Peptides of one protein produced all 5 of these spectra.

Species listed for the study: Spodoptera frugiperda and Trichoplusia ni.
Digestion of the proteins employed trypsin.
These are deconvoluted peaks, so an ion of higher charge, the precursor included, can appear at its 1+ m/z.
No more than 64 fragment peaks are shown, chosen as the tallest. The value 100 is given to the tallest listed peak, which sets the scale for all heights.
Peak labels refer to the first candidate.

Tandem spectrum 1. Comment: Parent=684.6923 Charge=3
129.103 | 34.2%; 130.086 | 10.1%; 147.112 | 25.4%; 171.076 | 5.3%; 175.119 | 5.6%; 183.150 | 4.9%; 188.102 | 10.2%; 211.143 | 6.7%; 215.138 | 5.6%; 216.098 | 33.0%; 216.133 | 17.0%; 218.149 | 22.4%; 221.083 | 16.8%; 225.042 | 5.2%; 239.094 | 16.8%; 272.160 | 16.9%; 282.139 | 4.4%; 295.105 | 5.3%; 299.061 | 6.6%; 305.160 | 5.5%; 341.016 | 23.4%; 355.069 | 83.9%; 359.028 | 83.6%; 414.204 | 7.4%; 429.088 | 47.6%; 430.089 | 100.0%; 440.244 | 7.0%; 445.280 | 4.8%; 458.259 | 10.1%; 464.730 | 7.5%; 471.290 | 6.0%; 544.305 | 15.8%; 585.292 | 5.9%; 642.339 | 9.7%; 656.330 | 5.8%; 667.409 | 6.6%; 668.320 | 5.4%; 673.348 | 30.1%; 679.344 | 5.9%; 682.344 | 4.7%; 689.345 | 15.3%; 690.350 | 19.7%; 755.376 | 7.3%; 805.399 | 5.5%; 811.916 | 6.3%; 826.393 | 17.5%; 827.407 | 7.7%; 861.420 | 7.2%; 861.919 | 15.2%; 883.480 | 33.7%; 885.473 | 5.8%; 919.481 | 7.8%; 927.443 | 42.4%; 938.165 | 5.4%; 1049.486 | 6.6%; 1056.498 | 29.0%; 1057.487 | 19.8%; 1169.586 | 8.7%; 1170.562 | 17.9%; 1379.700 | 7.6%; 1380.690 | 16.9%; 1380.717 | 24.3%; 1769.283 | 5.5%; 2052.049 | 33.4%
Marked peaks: 147.112 is y1 +K, 218.149 is y2 +A, 445.280 is y4 +NL, 689.345 is y6 +ED, 826.393 is y7 +H, 927.443 is y8 +T, 1056.498 is y9 +E, 1169.586 is y10 +I, 585.292 is y10 2+, 1379.700 is y12 +PI, 690.350 is y12 2+, 216.098 is b2 +NT, 544.305 is b5 +SKL, 673.348 is b6 +E, 883.480 is b8 +PI, 861.420 is b15 2+, 129.103 is y1-H2O, 130.086 is y1-NH3, 414.204 is b4-NH3, 656.330 is b6-NH3, 188.102 is a2, 2052.049 is precursor, 458.259 is int SKLE
Top candidate: NTSKLEPIIETHEDNLAK, 99%

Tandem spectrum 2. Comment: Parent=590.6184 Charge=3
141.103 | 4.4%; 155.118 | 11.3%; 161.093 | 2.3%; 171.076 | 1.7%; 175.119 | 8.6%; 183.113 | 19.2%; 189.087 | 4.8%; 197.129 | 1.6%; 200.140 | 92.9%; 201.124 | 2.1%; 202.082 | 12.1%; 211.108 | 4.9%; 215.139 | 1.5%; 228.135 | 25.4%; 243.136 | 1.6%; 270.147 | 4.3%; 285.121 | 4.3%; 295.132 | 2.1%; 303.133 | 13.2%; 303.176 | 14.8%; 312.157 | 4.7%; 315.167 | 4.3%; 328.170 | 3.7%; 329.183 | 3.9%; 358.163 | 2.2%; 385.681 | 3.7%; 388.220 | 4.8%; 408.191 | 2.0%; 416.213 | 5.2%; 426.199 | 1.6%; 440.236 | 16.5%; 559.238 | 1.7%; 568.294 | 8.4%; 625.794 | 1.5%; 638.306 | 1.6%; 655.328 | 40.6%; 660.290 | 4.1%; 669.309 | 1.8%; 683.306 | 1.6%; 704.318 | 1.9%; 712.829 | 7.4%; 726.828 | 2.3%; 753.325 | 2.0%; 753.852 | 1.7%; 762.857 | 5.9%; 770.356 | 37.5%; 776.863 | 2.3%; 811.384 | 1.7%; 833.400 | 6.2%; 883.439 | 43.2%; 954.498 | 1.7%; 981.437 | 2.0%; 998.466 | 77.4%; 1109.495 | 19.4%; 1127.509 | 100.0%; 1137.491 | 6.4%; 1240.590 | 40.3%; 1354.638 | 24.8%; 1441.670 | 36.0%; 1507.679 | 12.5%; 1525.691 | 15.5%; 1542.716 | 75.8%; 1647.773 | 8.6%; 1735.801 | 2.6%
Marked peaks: 175.119 is y1 +R, 303.176 is y2 +Q, 440.236 is y3 +H, 568.294 is y4 +Q, 655.328 is y5 +S, 328.170 is y5 2+, 770.356 is y6 +D, 385.681 is y6 2+, 883.439 is y7 +L, 998.466 is y8 +D, 1127.509 is y9 +E, 1240.590 is y10 +L, 1354.638 is y11 +N, 1441.670 is y12 +S, 1542.716 is y13 +T, 228.135 is b2 +NL, 329.183 is b3 +T, 416.213 is b4 +S, 638.306 is y5-NH3, 753.325 is y6-NH3, 981.437 is y8-NH3, 1109.495 is y9-H2O, 669.309 is y11-NH3 2+, 712.829 is y12-NH3 2+, 1525.691 is y13-NH3, 762.857 is y13-H2O 2+, 211.108 is b2-NH3, 312.157 is b3-NH3, 200.140 is a2, 388.220 is a4, 161.093 is int TS-CO, 171.076 is int TS-H2O, 189.087 is int TS, 197.129 is int LT-H2O, 202.082 is int SN, 215.139 is int LT, 243.136 is int LE, 285.121 is int TSN-H2O, 303.133 is int TSN, 315.167 is int SNL, 358.163 is int LED
Top candidate: NLTSNLEDLDSQHQR, 99%

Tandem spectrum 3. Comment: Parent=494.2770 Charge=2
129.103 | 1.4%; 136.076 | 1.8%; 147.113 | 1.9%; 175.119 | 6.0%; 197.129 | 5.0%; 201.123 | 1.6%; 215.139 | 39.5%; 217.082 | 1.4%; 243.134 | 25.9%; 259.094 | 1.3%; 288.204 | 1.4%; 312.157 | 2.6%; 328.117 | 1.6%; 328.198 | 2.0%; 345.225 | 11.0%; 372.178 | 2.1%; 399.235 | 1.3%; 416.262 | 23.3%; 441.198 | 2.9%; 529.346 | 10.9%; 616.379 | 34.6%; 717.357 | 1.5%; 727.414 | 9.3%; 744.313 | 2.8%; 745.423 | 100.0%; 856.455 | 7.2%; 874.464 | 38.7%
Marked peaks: 175.119 is y1 +R, 288.204 is y2 +L, 345.225 is y3 +G, 416.262 is y4 +A, 529.346 is y5 +L, 616.379 is y6 +S, 745.423 is y7 +E, 874.464 is y8 +E, 243.134 is b2 +LE, 372.178 is b3 +E, 328.198 is y3-NH3, 399.235 is y4-NH3, 727.414 is y7-H2O, 856.455 is y8-H2O, 441.198 is b4-H2O, 215.139 is a2, 201.123 is int SL, 217.082 is int ES, 259.094 is int EE
Top candidate: LEESLAGLR, 99%

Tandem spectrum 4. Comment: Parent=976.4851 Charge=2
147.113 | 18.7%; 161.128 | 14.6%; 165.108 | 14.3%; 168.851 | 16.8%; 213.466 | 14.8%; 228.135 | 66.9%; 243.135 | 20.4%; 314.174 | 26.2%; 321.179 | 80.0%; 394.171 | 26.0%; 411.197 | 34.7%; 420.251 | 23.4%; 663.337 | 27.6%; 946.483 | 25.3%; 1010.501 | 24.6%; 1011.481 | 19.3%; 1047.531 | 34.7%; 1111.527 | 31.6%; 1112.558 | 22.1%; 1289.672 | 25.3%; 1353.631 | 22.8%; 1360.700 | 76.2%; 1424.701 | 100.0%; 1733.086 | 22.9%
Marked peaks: 147.113 is y1 +K, 321.179 is y3 +SS, 420.251 is y4 +V, 663.337 is y6 +NE, 1010.501 is y9 +SM(ox)L, 1111.527 is y10 +T, 1353.631 is y12 +EL, 1424.701 is y13 +A, 228.135 is b2 +LN, 1289.672 is b12, 946.483 is y9-CH4SO, 1047.531 is y10-CH4SO, 1360.700 is y13-CH4SO, 411.197 is b4-H2O, 1112.558 is b11-CH4SO, 243.135 is int EL, 314.174 is int AEL
Top candidate: LNNSVAELTSM(ox)LNEVSSK, 99%

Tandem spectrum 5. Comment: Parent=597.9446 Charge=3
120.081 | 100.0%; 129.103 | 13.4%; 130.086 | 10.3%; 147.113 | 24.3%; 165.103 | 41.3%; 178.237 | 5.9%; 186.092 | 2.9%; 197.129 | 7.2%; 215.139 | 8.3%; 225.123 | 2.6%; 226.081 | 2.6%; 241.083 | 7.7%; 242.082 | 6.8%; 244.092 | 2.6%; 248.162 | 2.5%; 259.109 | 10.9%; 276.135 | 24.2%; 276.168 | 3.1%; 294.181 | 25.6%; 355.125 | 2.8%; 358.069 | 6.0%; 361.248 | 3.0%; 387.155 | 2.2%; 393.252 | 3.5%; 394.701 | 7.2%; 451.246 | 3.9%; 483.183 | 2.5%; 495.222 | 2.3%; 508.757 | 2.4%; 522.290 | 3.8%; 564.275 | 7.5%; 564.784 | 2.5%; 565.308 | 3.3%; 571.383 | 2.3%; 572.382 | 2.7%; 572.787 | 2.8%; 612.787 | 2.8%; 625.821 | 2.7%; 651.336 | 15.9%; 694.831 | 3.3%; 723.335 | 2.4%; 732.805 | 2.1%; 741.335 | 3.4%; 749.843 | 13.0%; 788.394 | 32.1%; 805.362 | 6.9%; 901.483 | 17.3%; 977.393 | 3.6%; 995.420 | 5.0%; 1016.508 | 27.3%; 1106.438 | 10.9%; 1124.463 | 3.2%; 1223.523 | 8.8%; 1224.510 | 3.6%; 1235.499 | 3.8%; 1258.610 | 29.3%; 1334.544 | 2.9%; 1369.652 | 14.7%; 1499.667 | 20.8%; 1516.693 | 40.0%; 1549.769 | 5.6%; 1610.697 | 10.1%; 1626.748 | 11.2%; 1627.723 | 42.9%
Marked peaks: 147.113 is y1 +K, 294.181 is y2 +F, 393.252 is y3 +V, 197.129 is y3 2+, 522.290 is y4 +E, 651.336 is y5 +E, 788.394 is y6 +H, 394.701 is y6 2+, 901.483 is y7 +L, 451.246 is y7 2+, 1016.508 is y8 +D, 508.757 is y8 2+, 572.787 is y9 2+ +Q, 1258.610 is y10 +N, 1516.693 is y12 +EE, 276.135 is b2 +FQ, 129.103 is y1-H2O, 130.086 is y1-NH3, 564.275 is y9-NH3 2+, 1369.652 is y11-H2O, 1499.667 is y12-NH3, 749.843 is y12-H2O 2+, 1626.748 is y13-H2O, 259.109 is b2-NH3, 1124.463 is b9-NH3, 226.081 is int EN-H2O, 244.092 is int EN, 387.155 is int QEE, 495.222 is int DLHE, 120.081 is imm(F)
Top candidate: FQEENQDLHEEVFK, 99%

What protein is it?
Thyroid receptor-interacting protein 11-like isoform X1 (LOC113505488, A0A7E5WV30, Trichoplusia ni).